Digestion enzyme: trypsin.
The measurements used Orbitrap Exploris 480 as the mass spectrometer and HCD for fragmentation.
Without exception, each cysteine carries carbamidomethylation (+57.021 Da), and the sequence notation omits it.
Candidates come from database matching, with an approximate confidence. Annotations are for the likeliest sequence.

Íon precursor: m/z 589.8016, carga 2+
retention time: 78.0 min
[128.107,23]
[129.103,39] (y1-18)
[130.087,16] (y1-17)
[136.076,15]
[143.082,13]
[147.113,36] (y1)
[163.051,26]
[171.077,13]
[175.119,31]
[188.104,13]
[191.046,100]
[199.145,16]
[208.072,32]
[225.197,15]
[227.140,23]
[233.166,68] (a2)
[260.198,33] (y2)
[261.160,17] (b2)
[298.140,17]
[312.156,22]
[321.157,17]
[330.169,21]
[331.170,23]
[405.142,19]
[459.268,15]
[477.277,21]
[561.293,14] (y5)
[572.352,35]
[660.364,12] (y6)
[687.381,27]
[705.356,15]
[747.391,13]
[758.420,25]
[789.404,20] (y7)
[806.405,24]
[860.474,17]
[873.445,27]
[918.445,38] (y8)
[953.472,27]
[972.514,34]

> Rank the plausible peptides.
LFEEVDDAIK [near certain, 99%]